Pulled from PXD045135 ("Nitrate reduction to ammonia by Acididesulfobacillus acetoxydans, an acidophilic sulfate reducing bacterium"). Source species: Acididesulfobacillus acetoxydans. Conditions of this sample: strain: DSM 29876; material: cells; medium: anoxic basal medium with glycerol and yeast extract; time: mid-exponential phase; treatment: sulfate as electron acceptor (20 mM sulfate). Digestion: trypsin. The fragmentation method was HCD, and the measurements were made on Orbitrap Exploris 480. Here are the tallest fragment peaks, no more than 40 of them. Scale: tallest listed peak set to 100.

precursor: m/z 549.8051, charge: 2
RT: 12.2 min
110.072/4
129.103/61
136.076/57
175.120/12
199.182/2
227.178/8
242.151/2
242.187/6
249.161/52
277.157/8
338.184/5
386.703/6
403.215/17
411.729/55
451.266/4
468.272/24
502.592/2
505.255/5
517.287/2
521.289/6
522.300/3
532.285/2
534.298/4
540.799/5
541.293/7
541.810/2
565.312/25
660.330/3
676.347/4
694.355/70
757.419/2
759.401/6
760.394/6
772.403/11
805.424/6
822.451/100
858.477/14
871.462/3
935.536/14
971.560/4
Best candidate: YLKENLYR
Est. probability: 99%
Modified residues: none; Elemental formula: C51H79N13O14; Theoretical neutral mass: 1097.5869 Da; Error: +7.9 ppm; Protein match: Hypoxanthine phosphoribosyltransferase (DEACI_1625, A0A8S0WFE5); Precursor neutral mass: 1097.596 Da; Residues the ladder does not order: none
Explained peaks: [(136.08, "immonium Y"), (175.12, "y1"), (242.19, "int. LK"), (249.16, "a2"), (277.16, "b2"), (338.18, "y2"), (403.22, "y6-NH3²⁺"), (411.73, "y6²⁺"), (451.27, "y3"), (468.27, "y7²⁺"), (534.30, "b4"), (540.80, "p-H2O²⁺"), (541.29, "p-NH3²⁺"), (565.31, "y4"), (676.35, "y5-H2O"), (694.36, "y5"), (805.42, "y6-NH3"), (822.45, "y6"), (935.54, "y7")]